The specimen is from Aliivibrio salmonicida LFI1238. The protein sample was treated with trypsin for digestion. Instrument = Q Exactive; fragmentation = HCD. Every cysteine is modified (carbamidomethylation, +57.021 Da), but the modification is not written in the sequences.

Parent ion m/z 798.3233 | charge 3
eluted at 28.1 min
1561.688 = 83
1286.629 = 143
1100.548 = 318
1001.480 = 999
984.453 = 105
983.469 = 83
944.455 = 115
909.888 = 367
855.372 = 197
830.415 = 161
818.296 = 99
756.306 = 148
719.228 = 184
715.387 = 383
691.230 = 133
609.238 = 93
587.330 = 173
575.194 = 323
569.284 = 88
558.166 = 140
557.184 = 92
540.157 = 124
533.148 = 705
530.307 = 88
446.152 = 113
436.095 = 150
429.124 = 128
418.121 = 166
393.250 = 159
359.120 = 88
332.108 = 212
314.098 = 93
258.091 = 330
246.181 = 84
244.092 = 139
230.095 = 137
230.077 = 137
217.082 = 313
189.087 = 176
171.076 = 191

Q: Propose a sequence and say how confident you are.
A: TDDNEPCCDWVGNDGAGHFVK (secure)

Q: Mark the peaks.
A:
mz,ion
189.087,a2
217.082,b2
230.077,internal-DN
230.095,internal-PC-CO
244.092,internal-NE
246.181,y2
258.091,internal-PC
314.098,b3-H2O
332.108,b3
359.120,internal-DNE
393.250,y3
418.121,internal-PCC
429.124,b4-NH3
436.095,internal-CCD
446.152,b4
530.307,y4
533.148,internal-PCCD
557.184,b5-H2O
558.166,b5-NH3
575.194,b5
587.330,y5
715.387,y7
719.228,internal-PCCDW
818.296,internal-PCCDWV
830.415,y8
909.888,y16++
944.455,y9
983.469,y10-H2O
984.453,y10-NH3
1001.480,y10
1100.548,y11
1286.629,y12
1561.688,y14